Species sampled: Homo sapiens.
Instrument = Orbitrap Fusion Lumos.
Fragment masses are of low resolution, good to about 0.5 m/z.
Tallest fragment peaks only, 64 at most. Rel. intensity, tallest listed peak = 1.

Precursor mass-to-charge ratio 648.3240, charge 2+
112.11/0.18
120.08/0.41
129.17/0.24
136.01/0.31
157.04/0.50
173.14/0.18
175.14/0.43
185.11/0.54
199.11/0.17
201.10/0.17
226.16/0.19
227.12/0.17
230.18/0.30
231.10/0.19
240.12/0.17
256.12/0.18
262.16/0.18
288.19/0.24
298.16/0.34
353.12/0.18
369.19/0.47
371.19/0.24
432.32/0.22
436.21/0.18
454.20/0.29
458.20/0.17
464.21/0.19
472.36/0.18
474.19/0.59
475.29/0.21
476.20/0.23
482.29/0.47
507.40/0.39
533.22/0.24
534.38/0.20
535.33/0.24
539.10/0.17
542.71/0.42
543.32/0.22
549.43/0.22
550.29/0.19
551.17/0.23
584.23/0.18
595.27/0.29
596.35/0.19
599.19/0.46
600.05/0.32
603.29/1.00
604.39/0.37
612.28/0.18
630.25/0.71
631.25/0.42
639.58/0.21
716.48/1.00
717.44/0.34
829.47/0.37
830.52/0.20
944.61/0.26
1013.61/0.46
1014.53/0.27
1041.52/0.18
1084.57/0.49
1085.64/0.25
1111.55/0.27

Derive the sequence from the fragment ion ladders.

With a charge of 2+, the precursor at m/z 648.3240 amounts to 1294.633 Da as a neutral molecule.

y series, reading in from the C-terminus, initial value water plus a proton (19.018):
y1 175.14: +156.12 = R
y2 288.19: +113.05 = L/I
y3 474.19: +186.00 = W
y4 603.29: +129.10 = E
y5 716.48: +113.19 = L/I
y6 829.47: +112.99 = L/I
y7 944.61: +115.14 = D
y? 1111.55: +166.94 = residues left unassigned
Final y -> MH+: 184.09 = a gap, perhaps A + L/I, or P + S

Putting the steps together: [gap 184.09][gap 166.94]DLLEWLR. This is not a full sequence. L = Leu or Ile.

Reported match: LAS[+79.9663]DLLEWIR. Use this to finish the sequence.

The gap of 184.09 is LA, calculated 184.121.
The gap of 166.94 is S[+79.9663], calculated 166.998.
The whole peptide comes to 1294.632 Da, against 1294.633 measured.

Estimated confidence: near certain
Annotation:
ion	m/z
a2 or y1-H2O	157.04
y1	175.14
b2	185.11
y2	288.19
b4-H3PO4	369.19
y3	474.19
y3 isotope	475.29
b5-H3PO4	482.29
y8-H3PO4 2+	507.40
b6-H3PO4	595.27
parent-H3PO4 2+	599.19
y4	603.29
y4 isotope	604.39
parent-H2O 2+	639.58
y5	716.48
y5 isotope	717.44
y6	829.47
y6 isotope	830.52
y7	944.61
y8-H3PO4	1013.61
y8-H3PO4 isotope	1014.53
y9-H3PO4	1084.57
y9-H3PO4 isotope	1085.64
y8	1111.55